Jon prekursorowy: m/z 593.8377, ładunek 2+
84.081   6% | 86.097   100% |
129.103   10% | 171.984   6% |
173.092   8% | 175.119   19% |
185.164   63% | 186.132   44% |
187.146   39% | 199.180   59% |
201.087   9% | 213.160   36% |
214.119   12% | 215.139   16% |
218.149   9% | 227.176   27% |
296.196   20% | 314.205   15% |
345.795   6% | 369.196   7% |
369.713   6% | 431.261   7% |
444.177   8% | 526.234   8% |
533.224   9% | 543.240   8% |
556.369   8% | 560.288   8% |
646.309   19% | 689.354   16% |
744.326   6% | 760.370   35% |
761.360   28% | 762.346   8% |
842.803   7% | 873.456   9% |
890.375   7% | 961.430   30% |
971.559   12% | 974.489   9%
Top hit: VLTIAEENVAK
Est. probability: 0.99
Modified residues: none
Elemental formula: C52H91N13O18
Calculated mass: 1185.6605 Da
Precursor error: +0.3 ppm
Matched intensity: 49%
Source protein: Glutamine--fructose-6-phosphate aminotransferase [isomerizing] (glmS, Q97SQ9)
Residues: 541-551
Protein's organism: Streptococcus pneumoniae
Measured neutral mass: 1185.661 Da
Order taken from the database: V1-L2, N8-V9, A10-K11
Assigned peaks:
| m/z | ion |
|---|---|
| 218.149 | y_2 |
| 431.261 | y_4 |
| 689.354 | y_6 |
| 760.370 | y_7 |
| 873.456 | y_8 |
| 213.160 | b_2 |
| 314.205 | b_3 |
| 129.103 | y_1-H2O |
| 296.196 | b_3-H2O |
| 185.164 | a_2 |
| 173.092 | int. AE-CO |
| 201.087 | int. AE |
| 214.119 | int. NV |
| 215.139 | int. LT |
| 84.081 | imm K-NH3 |
| 86.097 | imm L/I |

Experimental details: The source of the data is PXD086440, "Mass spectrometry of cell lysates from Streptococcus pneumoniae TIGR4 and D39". Organisms in this study: Streptococcus pneumoniae TIGR4 and Streptococcus pneumoniae D39. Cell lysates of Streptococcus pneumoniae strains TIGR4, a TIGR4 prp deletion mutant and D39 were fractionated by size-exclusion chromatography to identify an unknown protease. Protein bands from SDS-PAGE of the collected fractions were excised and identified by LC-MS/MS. The sample: strain: D39; genotype: wild type; material: cell lysate; extract: size-exclusion fractions 4-5, >10 kDa, SDS-PAGE band. The sample was digested using trypsin. Spectrometer: Q Exactive HF.